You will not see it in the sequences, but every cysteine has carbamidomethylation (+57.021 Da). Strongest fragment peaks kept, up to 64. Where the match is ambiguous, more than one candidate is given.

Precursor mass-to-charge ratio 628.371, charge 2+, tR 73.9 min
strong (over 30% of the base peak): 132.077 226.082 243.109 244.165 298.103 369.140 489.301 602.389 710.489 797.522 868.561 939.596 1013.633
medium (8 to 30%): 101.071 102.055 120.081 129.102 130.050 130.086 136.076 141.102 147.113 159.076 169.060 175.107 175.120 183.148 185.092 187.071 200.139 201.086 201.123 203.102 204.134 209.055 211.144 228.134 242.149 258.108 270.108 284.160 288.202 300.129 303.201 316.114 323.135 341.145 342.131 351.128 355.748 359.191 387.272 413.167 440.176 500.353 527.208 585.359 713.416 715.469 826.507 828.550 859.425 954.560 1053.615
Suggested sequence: NQGQLIISVVGK (firm)
PTMs: none
Elemental formula: C55H98N16O17
Matched intensity: 27%
Bond coverage: 9 of 11
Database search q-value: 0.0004
Measured neutral mass: 1254.727 Da
What each peak is:
147.11	y1
204.13	y2
303.20	y3
489.30	y5
602.39	y6
715.47	y7
828.55	y8
1013.63	y10
243.11	b2
300.13	b3
129.10	y1-H2O
130.09	y1-NH3
585.36	y6-NH3
226.08	b2-NH3
101.07	Q immonium
Probably mixed in: EGEAASPIIVLR (2+, m/z 627.85): y1 175.12, b2 187.07, y2 288.20, b3 316.11, y3 387.27, y4 500.35, y6 710.49, y7 797.52, y8 868.56, y9 939.60

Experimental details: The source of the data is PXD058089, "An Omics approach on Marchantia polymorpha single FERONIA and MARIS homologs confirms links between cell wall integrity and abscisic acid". The sample was sourced from Marchantia polymorpha. The study compares Marchantia polymorpha knock-down mutants of the FERONIA homolog (Mpfer-1) and the MARIS homolog (Mpmri-1) with wild-type Tak-1 and Tak-2 by transcriptomics and proteomics. It asks how these cell wall integrity components regulate defense and abscisic acid responses. Digested with trypsin. Run on Q Exactive Plus, fragmented with HCD.